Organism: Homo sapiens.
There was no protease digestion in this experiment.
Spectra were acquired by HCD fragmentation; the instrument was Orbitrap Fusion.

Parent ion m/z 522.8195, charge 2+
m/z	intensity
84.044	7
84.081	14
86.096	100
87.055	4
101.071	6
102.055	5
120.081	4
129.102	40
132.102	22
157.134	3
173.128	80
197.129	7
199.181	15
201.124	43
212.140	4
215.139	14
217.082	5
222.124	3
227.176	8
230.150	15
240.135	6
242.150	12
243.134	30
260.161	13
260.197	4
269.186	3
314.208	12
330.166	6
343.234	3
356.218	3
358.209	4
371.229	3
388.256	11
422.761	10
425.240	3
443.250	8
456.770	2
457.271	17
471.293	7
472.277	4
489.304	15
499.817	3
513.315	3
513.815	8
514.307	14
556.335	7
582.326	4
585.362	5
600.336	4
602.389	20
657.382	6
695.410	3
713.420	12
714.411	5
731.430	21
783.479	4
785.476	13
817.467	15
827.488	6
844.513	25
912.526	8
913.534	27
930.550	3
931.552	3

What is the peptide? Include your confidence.
SLLELTKQI, 99%

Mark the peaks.
86.096 [imm. L/I] | 173.128 [a(2)] | 201.124 [b(2)] | 243.134 [y(2)-NH3] | 913.534 [b(8)] | 844.513 [y(7)] | 132.102 [y(1)] | 731.430 [y(6)] | 602.389 [y(5)] | 457.271 [b(8)²⁺] | 199.181 [LL-CO internal] | 489.304 [y(4)] | 230.150 [TK internal] | 84.081 [imm. K-NH3] | 514.307 [precursor-NH3²⁺] | 215.139 [LT internal] | 260.161 [y(2)] | 785.476 [b(7)] | 242.150 [y(2)-H2O] | 314.208 [b(3)] | 713.420 [y(6)-H2O] | 388.256 [y(3)] | 422.761 [y(7)²⁺] | 227.176 [LL internal] | 443.250 [b(4)] | 513.815 [precursor-H2O²⁺] | 84.044 [imm. E-H2O] | 471.293 [y(4)-H2O] | 197.129 [LT-H2O internal] | 556.335 [b(5)] | 657.382 [b(6)] | 827.488 [y(7)-NH3] | 101.071 [imm. Q] | 714.411 [y(6)-NH3] | 585.362 [y(5)-NH3] | 102.055 [imm. E] | 472.277 [y(4)-NH3] | 212.140 [TK-H2O internal] | 358.209 [TKQ internal] | 356.218 [LLE internal] | 425.240 [b(4)-H2O] | 371.229 [y(3)-NH3] | 343.234 [LTK internal]